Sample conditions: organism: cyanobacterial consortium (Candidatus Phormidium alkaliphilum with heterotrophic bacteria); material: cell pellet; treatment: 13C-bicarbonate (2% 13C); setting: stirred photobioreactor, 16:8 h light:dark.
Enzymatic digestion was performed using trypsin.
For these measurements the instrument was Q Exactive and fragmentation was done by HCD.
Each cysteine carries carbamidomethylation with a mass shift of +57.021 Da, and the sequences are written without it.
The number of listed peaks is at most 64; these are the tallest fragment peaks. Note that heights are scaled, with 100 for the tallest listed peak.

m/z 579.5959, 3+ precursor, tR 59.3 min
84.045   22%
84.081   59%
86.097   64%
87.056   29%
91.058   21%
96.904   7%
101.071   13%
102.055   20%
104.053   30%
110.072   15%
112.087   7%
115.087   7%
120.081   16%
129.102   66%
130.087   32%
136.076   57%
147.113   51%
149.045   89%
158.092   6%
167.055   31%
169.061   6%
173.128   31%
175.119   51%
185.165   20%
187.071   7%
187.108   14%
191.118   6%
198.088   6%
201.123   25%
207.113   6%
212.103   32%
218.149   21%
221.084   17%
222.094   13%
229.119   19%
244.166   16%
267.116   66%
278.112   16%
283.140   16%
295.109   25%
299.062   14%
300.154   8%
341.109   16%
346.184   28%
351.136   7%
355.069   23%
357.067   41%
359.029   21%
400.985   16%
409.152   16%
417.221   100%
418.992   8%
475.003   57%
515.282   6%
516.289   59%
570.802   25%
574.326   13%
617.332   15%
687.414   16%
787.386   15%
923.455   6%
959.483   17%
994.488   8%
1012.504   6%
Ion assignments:
175.12 → y1 +R
346.18 → y3 +GN
417.22 → y4 +A
516.29 → y5 +V
617.33 → y6 +T
959.48 → y10
295.11 → b2 +MY
409.15 → b3 +N
158.09 → y1-17
267.12 → a2
283.14 → int(PNA)
87.06 → imm N
104.05 → imm M
112.09 → imm R-17
136.08 → imm Y
Matches:
1. MYNPNASGGNNTVAGNR 99%
Calculated mass: 1735.7696 Da
Precursor mass error: -2.2 ppm
Matched intensity: 33%
Bond coverage: 8 of 16
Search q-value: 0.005
Measured neutral mass: 1735.766 Da
Stretches of unproven order: M1-Y2, P4-S7, G8-N11, G15-N16